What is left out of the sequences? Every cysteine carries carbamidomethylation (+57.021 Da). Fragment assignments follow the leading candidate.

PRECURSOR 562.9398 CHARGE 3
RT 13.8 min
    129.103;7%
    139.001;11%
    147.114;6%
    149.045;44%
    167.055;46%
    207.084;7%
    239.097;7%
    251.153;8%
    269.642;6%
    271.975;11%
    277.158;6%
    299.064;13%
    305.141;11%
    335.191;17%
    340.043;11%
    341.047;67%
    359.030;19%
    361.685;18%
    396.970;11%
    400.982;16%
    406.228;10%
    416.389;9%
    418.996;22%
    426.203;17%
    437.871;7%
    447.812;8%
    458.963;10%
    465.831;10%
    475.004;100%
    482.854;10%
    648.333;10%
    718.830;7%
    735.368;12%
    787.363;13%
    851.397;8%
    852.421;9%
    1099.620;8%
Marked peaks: y1+ +K 147.114; y3+ +ST 335.191; y4+ +A 406.228; y6+ +NQ 648.333; y7+ +S 735.368; y13++ 718.830; y14++ +H 787.363; b2+ +IH 251.153; b6++ 361.685; b7+ +E 851.397; b7++ 426.203; y1-H2O+ 129.103
Best candidate: IHREADETSNQASTK
Certainty: firm, 99%
Chemical formula: C67H111N23O28
Intensity explained: 22%
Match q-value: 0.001
Precursor neutral mass: 1685.798 Da
Order not fixed by the main ion series: R3-D6, N10-Q11, S13-T14

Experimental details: Conditions of this sample: organism: Nicotiana benthamiana. Proteins were cut into peptides with trypsin. Instrument and fragmentation method: Orbitrap Exploris 480, HCD.